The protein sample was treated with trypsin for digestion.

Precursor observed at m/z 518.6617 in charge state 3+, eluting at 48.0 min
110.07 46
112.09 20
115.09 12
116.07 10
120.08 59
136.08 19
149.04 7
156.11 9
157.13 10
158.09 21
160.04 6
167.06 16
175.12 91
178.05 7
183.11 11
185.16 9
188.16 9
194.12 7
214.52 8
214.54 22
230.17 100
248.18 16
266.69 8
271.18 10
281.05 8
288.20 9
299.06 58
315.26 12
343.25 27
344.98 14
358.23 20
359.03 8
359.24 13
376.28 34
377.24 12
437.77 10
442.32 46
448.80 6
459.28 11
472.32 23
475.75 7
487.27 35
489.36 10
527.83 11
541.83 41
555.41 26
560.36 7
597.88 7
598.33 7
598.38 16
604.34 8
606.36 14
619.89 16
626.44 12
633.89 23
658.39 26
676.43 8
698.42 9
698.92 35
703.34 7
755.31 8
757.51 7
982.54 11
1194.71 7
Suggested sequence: [TMT6plex]-IVIANRGEIALR
Certainty: confident, 99%
Mods: a TMT 6/10/11-plex tag on the N-terminus | Monoisotopic mass: 1552.9616 Da | Mass error: +1.1 ppm | Matched intensity: 44% | Backbone bonds with an ion: 9 of 11 | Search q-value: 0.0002 | Neutral mass: 1552.963 Da | Order not fixed by the main ion series: N5-R6, G7-E8
Ion assignments:
110.07 46 unknown
112.09 20 imm. R-NH3
115.09 12 unknown
116.07 10 unknown
120.08 59 unknown
136.08 19 unknown
149.04 7 unknown
156.11 9 unknown
157.13 10 unknown
158.09 21 y1-NH3
160.04 6 unknown
167.06 16 unknown
175.12 91 y1
178.05 7 unknown
183.11 11 unknown
185.16 9 unknown
188.16 9 unknown
194.12 7 unknown
214.52 8 unknown
214.54 22 unknown
230.17 100 whole tag
248.18 16 unknown
266.69 8 unknown
271.18 10 y2-NH3
281.05 8 unknown
288.20 9 y2
299.06 58 unknown
315.26 12 a1
343.25 27 b1
344.98 14 unknown
358.23 20 unknown
359.03 8 unknown
359.24 13 y3
376.28 34 unknown
377.24 12 unknown
437.77 10 unknown
442.32 46 b2
448.80 6 b6++
459.28 11 unknown
472.32 23 y4
475.75 7 unknown
487.27 35 unknown
489.36 10 unknown
527.83 11 unknown
541.83 41 b8++
555.41 26 b3
560.36 7 unknown
597.88 7 unknown
598.33 7 unknown
598.38 16 unknown
604.34 8 unknown
606.36 14 y11++
619.89 16 unknown
626.44 12 b4
633.89 23 b10++
658.39 26 y6
676.43 8 unknown
698.42 9 unknown
698.92 35 unknown
703.34 7 unknown
755.31 8 unknown
757.51 7 unknown
982.54 11 y9-NH3
1194.71 7 unknown